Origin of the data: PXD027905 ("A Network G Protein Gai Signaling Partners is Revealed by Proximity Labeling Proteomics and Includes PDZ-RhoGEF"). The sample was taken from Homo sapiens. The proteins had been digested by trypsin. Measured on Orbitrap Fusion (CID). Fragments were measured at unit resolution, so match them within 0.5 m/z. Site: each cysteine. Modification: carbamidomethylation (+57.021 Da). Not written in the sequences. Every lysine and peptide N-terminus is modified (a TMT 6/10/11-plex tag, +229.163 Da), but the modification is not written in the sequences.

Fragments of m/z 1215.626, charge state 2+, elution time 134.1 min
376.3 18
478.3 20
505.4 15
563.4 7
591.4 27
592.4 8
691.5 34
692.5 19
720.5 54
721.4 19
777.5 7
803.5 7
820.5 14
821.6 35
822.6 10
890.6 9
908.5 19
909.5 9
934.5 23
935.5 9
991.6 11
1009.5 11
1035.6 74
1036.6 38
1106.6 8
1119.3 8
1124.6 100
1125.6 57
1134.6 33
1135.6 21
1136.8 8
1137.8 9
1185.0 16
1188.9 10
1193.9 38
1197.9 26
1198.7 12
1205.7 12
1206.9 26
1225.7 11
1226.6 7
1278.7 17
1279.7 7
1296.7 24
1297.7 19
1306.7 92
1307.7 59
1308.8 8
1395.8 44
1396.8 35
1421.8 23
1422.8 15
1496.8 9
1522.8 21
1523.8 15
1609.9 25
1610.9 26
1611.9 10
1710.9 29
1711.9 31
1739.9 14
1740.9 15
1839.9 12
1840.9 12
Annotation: y(1) +K (376.3); y(2) +E (505.4); y(3) +W (691.5); y(4) +E (820.5); y(5) +N (934.5); y(6) +T (1035.6); y(7) +V (1134.6); y(8) +A (1205.7); y(9) +T (1306.7); y(10) +D (1421.8); y(11) +T (1522.8); y(12) +S (1609.9); y(13) +T (1710.9); y(14) +E (1839.9); b(2) +TF (478.3); b(3) +L (591.4); b(4) +E (720.5); b(5) +T (821.6); b(6) +S (908.5); b(7) +T (1009.5); b(8) +D (1124.6); b(9) +T (1225.7); b(10) +A (1296.7); b(11) +V (1395.8); b(12) +T (1496.8); b(14) +NE (1739.9); b(6)-H2O (890.6); b(7)-H2O (991.6); b(8)-H2O (1106.6); b(10)-H2O (1278.7); a(3) (563.4); precursor-H2O^2 (1206.9); b(3) 13C (592.4); b(4) 13C (721.4); b(5) 13C (822.6); b(6) 13C (909.5); y(5) 13C (935.5); y(6) 13C (1036.6); b(8) 13C (1125.6); y(7) 13C (1135.6); b(9) 13C (1226.6); b(10) 13C (1297.7); y(9) 13C (1307.7); b(11) 13C (1396.8); y(10) 13C (1422.8); y(11) 13C (1523.8); y(13) 13C (1711.9); b(14) 13C (1740.9); y(14) 13C (1840.9)
Proposed peptide: TFLETSTDTAVTNEWEK
ID confidence: secure, 99%
Next best: -
Modified residues: only the fixed ones | Calculated mass: 2429.2368 Da | Matched intensity: 86% | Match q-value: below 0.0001 | Protein's organism: Homo sapiens | Residues whose order the peaks leave open: T1-F2